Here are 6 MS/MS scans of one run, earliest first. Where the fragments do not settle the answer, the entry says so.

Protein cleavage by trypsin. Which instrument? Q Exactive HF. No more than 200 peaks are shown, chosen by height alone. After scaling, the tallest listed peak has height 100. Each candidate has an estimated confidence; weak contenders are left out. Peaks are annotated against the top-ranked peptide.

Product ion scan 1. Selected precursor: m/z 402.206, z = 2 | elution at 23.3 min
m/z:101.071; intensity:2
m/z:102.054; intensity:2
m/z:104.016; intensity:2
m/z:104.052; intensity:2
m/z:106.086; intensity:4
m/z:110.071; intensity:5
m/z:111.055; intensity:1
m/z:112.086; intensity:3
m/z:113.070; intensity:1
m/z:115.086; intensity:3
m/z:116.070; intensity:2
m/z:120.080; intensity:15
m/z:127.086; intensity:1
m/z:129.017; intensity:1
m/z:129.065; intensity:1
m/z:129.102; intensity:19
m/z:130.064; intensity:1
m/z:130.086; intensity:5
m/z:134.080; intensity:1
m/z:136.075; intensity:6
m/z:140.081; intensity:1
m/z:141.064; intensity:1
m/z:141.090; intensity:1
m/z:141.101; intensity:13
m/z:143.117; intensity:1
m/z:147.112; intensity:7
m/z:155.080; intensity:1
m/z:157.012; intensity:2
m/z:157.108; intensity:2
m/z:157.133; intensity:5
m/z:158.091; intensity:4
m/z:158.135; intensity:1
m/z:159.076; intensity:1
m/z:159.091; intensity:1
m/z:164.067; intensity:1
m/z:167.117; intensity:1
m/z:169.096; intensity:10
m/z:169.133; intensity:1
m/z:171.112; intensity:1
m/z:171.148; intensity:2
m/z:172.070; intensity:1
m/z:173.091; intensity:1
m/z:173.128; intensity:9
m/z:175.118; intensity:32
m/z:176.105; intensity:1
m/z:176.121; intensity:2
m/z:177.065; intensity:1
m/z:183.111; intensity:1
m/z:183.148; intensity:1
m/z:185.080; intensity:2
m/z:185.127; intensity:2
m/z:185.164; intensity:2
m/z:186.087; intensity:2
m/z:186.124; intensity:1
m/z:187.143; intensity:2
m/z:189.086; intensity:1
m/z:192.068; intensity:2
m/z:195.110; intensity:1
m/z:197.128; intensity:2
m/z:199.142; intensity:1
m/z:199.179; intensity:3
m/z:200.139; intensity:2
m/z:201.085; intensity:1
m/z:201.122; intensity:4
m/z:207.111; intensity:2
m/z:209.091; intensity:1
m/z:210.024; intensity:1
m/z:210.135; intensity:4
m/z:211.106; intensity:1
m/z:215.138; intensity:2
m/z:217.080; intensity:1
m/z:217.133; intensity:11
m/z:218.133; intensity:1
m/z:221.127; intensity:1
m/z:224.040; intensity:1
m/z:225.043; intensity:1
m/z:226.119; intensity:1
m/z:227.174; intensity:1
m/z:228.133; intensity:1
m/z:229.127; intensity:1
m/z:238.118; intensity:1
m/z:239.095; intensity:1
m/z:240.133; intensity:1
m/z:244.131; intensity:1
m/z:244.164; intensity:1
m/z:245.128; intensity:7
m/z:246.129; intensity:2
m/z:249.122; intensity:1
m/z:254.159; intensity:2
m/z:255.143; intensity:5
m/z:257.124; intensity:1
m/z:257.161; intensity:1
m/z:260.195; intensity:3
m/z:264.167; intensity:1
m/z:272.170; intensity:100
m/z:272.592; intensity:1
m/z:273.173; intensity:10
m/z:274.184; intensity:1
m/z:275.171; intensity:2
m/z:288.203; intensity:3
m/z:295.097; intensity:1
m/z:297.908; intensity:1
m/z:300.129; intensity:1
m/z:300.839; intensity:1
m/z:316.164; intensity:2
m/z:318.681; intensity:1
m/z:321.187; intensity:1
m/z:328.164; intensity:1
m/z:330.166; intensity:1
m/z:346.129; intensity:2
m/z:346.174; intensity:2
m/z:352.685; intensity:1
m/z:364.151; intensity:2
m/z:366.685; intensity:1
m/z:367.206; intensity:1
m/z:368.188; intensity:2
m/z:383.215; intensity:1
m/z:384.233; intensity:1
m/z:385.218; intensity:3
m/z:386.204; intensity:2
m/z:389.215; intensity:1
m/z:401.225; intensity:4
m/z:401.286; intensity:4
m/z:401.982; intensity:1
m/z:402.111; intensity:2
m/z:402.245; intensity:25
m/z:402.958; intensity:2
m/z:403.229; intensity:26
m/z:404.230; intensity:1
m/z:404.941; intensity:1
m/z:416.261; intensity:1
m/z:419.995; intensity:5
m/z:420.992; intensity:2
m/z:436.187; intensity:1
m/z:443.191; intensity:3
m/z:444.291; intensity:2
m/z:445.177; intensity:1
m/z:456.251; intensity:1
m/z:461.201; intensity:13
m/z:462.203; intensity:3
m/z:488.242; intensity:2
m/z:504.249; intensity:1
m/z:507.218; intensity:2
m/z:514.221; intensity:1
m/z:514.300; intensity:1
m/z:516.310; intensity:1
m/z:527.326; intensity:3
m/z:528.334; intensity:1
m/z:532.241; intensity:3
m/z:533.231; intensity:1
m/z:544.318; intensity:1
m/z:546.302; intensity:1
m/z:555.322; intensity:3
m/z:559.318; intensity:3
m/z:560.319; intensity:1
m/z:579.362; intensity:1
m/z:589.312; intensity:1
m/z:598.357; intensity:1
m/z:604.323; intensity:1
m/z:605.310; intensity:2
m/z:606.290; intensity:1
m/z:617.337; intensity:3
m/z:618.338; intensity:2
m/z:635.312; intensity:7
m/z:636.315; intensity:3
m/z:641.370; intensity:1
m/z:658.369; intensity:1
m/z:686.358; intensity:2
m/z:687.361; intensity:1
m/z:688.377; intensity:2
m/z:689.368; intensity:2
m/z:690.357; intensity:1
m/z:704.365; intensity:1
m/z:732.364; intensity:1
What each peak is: 175.118 y1, 272.170 y2, 488.242 y4, 635.312 y5, 732.364 y6, 366.685 y6^2, 169.096 b2, 316.164 b3, 532.241 b5, 157.108 y1-H2O, 158.091 y1-NH3, 254.159 y2-H2O, 255.143 y2-NH3, 141.101 a2, 189.086 int TD-CO, 217.080 int TD, 217.133 int PF-CO, 221.127 int FT-CO, 245.128 int PF, 249.122 int FT, 328.164 int PFT-H2O, 346.174 int PFT, 364.151 int FTD, 461.201 int PFTD, 112.086 R-NH3 immonium, 120.080 F immonium, 176.121 y1+i, 246.129 int PF+i, 273.173 y2+i, 462.203 int PFTD+i, 636.315 y5+i
Potential peptides:
1. APFTDPR, 0.45

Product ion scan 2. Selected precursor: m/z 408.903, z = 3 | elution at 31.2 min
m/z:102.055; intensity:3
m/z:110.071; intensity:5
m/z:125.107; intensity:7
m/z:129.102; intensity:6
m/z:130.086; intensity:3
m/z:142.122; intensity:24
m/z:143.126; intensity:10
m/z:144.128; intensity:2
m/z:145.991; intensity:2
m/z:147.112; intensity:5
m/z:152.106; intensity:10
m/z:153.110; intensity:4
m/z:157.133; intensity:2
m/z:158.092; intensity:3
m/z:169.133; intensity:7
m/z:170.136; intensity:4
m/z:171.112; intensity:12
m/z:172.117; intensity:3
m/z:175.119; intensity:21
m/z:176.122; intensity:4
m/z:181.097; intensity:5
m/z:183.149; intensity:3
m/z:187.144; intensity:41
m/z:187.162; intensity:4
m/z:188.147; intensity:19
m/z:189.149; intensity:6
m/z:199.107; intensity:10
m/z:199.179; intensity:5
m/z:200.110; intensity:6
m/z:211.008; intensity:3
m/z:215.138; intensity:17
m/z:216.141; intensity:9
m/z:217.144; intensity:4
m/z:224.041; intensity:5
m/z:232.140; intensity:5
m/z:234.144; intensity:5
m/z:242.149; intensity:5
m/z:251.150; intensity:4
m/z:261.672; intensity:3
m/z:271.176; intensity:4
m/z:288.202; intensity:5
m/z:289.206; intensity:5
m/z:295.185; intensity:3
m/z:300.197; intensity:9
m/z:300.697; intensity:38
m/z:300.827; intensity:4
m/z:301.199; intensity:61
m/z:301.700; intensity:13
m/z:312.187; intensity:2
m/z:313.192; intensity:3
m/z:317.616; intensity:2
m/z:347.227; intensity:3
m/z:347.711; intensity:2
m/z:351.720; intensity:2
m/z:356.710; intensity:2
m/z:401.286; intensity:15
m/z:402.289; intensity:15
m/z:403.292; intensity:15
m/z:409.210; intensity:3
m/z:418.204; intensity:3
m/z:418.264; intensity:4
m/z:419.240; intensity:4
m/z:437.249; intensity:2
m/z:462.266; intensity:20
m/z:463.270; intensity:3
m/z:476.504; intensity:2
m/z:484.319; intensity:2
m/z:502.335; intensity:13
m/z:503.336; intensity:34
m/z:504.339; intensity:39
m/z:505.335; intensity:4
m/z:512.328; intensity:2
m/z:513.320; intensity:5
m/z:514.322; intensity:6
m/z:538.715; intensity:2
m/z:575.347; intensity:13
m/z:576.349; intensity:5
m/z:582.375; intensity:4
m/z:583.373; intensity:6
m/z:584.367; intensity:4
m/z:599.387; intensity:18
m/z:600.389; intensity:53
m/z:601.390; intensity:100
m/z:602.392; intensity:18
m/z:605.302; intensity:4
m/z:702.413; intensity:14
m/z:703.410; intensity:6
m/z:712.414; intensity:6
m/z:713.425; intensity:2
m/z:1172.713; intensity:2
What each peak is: nothing assigned
Potential peptides: unknown

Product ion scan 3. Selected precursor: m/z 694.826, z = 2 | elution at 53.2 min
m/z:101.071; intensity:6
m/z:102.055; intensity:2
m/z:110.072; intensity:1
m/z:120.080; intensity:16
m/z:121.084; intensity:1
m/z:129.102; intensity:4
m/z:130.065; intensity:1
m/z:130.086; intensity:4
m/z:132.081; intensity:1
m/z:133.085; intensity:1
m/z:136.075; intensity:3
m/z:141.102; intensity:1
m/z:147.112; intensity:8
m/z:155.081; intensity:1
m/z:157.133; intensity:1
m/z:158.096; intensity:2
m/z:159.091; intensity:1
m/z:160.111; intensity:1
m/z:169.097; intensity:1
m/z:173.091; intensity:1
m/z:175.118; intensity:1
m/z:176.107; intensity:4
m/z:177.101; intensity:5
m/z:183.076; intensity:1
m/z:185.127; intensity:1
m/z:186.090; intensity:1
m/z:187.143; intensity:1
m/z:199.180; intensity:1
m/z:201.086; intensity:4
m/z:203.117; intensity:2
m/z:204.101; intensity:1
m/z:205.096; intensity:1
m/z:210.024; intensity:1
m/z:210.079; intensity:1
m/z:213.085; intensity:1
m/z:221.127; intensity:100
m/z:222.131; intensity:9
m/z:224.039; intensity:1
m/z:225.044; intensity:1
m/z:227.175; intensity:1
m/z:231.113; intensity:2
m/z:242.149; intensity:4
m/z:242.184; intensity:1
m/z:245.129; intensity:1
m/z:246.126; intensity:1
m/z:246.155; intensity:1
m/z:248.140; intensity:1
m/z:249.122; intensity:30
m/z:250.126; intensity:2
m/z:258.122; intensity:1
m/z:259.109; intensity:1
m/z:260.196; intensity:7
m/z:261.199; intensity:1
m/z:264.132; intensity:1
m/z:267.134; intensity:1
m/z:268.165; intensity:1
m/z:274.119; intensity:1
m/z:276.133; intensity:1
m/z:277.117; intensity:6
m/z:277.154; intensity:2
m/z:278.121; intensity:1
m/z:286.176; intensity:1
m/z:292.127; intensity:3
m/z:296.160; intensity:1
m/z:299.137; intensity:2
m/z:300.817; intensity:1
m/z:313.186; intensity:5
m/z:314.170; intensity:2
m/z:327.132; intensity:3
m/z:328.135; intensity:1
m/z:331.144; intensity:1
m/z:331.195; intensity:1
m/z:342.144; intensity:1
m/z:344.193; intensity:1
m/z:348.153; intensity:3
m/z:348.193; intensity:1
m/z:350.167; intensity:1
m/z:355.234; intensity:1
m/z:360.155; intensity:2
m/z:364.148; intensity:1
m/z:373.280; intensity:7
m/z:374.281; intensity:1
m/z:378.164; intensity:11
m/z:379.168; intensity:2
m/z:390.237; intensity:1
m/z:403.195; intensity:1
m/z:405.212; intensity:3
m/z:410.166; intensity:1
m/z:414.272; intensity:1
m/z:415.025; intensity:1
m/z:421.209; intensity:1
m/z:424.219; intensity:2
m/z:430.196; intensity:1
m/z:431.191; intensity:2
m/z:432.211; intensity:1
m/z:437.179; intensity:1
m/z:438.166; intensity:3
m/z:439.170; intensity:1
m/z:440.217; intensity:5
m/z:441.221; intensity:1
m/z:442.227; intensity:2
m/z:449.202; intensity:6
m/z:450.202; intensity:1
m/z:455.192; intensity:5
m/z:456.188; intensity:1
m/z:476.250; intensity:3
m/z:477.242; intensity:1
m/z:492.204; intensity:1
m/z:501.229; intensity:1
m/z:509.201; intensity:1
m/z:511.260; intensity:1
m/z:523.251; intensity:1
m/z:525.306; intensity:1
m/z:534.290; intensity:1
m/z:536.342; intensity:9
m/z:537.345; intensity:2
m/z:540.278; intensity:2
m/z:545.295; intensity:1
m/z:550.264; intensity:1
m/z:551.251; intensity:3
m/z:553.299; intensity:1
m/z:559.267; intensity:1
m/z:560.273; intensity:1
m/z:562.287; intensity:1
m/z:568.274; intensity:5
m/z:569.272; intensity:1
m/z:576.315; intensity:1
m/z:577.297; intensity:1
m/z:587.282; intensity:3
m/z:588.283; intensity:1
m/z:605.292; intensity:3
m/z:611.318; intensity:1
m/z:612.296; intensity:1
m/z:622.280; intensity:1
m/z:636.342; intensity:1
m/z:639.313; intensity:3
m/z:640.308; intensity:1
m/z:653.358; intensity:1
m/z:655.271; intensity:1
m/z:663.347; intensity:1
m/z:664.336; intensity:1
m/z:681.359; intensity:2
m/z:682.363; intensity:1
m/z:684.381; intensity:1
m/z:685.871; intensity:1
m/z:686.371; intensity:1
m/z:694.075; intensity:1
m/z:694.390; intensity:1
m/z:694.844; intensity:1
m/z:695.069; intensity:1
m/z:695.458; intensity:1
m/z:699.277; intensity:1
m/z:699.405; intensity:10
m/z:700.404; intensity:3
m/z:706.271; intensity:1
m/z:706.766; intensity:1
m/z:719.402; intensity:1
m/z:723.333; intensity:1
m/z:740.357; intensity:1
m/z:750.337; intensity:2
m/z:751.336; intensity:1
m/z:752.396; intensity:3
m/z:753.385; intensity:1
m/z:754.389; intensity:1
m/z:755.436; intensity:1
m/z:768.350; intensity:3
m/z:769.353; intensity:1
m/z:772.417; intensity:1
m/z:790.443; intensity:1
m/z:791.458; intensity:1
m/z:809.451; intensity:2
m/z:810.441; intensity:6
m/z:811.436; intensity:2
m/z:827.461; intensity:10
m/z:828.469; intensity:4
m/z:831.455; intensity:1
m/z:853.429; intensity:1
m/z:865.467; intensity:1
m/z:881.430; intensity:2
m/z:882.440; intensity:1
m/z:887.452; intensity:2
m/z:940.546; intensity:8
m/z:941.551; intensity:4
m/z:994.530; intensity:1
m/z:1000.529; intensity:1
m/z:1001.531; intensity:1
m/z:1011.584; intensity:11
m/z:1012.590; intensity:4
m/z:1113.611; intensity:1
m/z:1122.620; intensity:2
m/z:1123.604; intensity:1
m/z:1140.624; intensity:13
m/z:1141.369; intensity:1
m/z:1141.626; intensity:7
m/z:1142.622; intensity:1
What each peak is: nothing assigned
Potential peptides: not identified
Several fragments fit a peptide of similar m/z: TFEAIQYYLLK (2+, m/z 694.88): 147.112 y1, 249.122 b2, 260.196 y2, 373.280 y3, 378.164 b3, 449.202 b4, 536.342 y4, 562.287 b5, 699.405 y5, 827.461 y6, 940.546 y7, 1011.584 y8, 1140.624 y9

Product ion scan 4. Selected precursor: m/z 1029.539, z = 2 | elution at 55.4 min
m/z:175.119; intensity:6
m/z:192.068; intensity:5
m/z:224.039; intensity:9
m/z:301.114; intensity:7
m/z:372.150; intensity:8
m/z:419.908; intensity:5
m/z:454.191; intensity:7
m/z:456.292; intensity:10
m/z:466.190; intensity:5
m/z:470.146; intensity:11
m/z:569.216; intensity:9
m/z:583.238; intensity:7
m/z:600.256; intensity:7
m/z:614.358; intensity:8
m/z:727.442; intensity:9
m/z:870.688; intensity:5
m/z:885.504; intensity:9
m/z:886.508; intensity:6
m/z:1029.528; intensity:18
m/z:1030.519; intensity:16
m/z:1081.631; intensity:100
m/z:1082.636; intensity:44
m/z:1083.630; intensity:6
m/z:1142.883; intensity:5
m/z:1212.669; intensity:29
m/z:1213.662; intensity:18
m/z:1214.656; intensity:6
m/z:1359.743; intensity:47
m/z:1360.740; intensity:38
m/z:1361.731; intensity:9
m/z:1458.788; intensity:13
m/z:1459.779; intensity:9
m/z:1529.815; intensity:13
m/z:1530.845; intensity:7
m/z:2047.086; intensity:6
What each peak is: 175.119 y1, 456.292 y4, 614.358 y6, 727.442 y7, 885.504 y9, 1081.631 y11, 1212.669 y12, 1359.743 y13, 1458.788 y14, 1529.815 y15, 600.256 b6, 583.238 b6-NH3, 1029.528 prec^2, 301.114 int NGE, 372.150 int NGEA, 886.508 y9+i, 1082.636 y11+i, 1083.630 y11+2i, 1360.740 y13+i, 1361.731 y13+2i, 1459.779 y14+i
Potential peptides:
1. LDNGEAVFMPVSALSAPLAR, 0.90

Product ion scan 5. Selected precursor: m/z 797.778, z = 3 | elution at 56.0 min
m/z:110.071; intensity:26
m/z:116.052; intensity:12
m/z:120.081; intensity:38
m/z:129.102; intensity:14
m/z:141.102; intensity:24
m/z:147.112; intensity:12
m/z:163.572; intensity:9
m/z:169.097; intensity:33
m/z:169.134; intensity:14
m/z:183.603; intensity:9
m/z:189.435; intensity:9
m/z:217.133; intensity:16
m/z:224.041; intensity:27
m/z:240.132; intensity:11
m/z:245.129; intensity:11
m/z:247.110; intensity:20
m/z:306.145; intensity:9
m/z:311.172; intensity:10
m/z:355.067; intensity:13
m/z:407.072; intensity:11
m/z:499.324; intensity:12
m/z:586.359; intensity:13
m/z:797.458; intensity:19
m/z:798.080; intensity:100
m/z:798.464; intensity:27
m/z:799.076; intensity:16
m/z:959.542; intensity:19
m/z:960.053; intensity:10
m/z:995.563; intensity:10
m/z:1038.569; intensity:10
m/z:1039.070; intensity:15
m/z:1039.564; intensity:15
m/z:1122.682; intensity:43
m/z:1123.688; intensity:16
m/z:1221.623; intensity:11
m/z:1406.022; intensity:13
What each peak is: 147.112 y1, 499.324 y5, 586.359 y6, 1122.682 y12, 959.542 y19^2, 1038.569 y21^2, 169.097 b2, 129.102 y1-H2O, 141.102 a2, 217.133 int PF-CO, 240.132 int PAA, 245.129 int PF, 306.145 int FSA, 311.172 int PAAA, 110.071 H immonium, 120.081 F immonium, 1039.070 y21^2+i, 1039.564 y21^2+2i, 1123.688 y12+i
Potential peptides:
1. APFSAFVNNLAHPAAAIISPAALK, 0.90

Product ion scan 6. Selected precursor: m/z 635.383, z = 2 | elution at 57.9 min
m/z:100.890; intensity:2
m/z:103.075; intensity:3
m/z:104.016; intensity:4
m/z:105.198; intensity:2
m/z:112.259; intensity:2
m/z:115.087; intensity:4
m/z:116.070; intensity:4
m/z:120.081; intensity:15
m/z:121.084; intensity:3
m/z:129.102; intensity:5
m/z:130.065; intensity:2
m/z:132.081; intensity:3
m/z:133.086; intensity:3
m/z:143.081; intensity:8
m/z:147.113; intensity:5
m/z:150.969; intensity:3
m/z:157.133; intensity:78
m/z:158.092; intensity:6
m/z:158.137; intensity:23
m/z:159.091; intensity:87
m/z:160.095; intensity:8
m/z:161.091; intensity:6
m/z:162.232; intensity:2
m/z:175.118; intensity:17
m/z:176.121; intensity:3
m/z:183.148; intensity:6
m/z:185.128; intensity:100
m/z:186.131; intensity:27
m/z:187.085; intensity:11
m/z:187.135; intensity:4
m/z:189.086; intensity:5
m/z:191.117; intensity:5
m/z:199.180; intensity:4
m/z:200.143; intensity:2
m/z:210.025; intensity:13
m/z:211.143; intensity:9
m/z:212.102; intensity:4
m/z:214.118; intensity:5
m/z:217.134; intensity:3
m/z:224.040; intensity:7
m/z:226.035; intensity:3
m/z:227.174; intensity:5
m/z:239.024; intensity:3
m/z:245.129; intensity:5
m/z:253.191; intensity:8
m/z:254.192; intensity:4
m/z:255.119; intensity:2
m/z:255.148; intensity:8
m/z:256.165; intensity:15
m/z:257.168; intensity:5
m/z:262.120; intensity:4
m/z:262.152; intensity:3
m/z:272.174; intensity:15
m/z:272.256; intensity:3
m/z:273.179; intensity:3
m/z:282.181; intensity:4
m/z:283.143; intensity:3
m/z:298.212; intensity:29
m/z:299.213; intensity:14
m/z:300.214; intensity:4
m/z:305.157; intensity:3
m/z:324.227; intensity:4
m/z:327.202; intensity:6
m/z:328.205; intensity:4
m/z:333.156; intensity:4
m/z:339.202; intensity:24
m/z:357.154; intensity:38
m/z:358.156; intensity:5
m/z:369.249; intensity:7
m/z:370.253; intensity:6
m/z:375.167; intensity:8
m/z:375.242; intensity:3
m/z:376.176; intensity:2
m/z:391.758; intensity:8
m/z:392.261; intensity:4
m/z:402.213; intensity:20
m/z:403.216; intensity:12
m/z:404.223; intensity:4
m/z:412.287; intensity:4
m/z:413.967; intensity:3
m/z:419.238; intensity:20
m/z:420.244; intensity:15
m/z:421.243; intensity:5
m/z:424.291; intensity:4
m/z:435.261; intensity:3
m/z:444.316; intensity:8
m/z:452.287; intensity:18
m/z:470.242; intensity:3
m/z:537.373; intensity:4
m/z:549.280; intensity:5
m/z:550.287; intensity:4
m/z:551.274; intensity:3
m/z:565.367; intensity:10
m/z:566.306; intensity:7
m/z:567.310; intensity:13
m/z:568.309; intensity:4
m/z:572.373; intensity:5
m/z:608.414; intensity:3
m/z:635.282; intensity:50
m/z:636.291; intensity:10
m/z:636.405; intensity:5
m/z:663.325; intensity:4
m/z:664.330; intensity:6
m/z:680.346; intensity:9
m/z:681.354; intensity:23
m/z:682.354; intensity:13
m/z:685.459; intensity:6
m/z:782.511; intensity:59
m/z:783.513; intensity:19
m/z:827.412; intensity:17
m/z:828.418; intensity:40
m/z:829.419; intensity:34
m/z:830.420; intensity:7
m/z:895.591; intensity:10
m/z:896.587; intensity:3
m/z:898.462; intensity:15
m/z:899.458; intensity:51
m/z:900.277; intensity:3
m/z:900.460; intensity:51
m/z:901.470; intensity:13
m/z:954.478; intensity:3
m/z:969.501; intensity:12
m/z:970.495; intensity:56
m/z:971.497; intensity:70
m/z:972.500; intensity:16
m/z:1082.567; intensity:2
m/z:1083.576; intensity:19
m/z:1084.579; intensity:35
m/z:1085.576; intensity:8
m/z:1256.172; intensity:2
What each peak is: 147.113 y1, 444.316 y4, 572.373 y5, 685.459 y6, 782.511 y7, 391.758 y7^2, 895.591 y8, 189.086 b2, 375.167 b3, 129.102 y1-H2O, 357.154 b3-H2O, 470.242 b4-H2O, 161.091 a2, 324.227 int LPL, 339.202 int PLQ, 452.287 int LPLQ, 565.367 int PLQLL, 636.405 int PLQLLA, 159.091 W immonium, 160.095 W immonium+i, 358.156 b3-H2O+i, 392.261 y7^2+i, 783.513 y7+i, 896.587 y8+i
Potential peptides:
1. STWLPLQLLAK, 0.45
2. STWLPLQILAK, 0.45
Likely interfering peptide: ALLAAFNFPFR (2+, m/z 633.85): 175.118 y1, 185.128 b2, 298.212 b3, 369.249 b4, 419.238 y3, 566.306 y4, 680.346 y5, 827.412 y6, 1082.567 y9